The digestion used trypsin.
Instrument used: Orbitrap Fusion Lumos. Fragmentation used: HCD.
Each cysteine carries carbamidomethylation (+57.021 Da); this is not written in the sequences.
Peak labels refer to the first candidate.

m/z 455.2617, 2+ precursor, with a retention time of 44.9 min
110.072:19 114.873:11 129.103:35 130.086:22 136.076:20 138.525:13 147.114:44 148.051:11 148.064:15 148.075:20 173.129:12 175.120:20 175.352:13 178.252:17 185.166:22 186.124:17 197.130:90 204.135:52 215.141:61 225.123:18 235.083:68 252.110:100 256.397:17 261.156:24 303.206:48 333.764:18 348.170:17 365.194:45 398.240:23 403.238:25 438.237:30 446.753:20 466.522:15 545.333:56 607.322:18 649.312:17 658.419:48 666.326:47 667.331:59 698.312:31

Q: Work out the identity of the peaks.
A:
H immonium 110.072
y(1)-H2O 129.103
y(1)-NH3 130.086
y(1) 147.114
y(2)-H2O 186.124
y(2) 204.135
b(2)-NH3 235.083
b(2) 252.110
y(3) 303.206
b(3)-NH3 348.170
b(3) 365.194
y(7)²⁺ 398.240
prec-NH3²⁺ 446.753
y(5) 545.333
b(5) 607.322
y(6) 658.419

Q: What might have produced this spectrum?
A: NHIIEVGK
Posterior probability: 0.99
Also possible: none